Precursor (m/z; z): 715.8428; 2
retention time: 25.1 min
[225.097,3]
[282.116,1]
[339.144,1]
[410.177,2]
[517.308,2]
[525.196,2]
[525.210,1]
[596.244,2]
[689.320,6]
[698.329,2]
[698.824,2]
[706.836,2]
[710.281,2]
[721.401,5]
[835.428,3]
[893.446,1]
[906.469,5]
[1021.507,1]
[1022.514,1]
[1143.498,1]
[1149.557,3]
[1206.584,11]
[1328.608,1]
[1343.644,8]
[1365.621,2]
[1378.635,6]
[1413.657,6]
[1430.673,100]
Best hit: SHGGADANGFASAIR
Certainty: 0.99
Mods: none
Precursor error: +0.8 ppm
Explained intensity: 85%
Order taken from the database: G9-F10, A11-A13, I14-R15
Annotated peaks:
- prec, 1430.673
- y13, 1206.584
- y14, 1343.644
- y9, 906.469
- y7, 721.401
- y8, 835.428
- b2, 225.097
- y12, 1149.557
- b5, 410.177
- y5, 517.308
- b7, 596.244
- b8, 710.281
- prec-H2O 2+, 706.836
- b4, 339.144
- b13, 1143.498
- b6, 525.210
- b3, 282.116
- y10 isotope, 1022.514
- y10, 1021.507

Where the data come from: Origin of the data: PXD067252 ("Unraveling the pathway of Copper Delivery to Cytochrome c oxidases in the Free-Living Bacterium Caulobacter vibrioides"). The sample comes from Caulobacter vibrioides NA1000. Cleaved with trypsin. MS used: timsTOF Pro.